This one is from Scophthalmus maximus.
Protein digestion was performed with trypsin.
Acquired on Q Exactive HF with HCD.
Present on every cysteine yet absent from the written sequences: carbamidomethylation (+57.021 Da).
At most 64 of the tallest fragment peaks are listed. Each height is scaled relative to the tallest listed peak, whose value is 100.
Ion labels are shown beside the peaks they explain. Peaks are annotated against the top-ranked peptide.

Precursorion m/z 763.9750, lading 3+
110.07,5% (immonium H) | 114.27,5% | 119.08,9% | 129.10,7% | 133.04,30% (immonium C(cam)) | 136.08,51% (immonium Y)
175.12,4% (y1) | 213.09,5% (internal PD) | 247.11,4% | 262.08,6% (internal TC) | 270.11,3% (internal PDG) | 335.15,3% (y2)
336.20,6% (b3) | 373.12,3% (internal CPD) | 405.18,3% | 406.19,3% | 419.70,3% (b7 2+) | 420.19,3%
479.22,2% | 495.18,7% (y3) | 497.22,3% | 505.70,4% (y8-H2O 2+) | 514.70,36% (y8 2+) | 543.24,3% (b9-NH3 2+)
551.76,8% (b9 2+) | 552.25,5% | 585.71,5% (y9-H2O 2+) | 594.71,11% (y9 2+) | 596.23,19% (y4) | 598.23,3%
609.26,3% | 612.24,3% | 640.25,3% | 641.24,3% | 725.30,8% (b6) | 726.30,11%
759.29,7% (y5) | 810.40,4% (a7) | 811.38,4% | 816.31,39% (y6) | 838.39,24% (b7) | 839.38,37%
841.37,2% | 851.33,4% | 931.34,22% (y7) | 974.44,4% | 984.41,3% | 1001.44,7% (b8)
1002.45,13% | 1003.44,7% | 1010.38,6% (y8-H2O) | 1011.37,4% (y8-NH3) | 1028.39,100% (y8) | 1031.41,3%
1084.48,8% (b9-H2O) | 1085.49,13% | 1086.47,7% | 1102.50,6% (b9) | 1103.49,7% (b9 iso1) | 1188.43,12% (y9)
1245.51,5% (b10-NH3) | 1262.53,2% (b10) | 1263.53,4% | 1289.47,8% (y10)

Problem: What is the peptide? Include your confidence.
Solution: VVHCDNLYTCPDGYTCCR
Confidence: 99%

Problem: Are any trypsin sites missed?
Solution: It has none.

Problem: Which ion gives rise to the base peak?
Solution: The peak at m/z 1028.39 is y8: the last 8 residues (PDGYTCCR), charge 1+.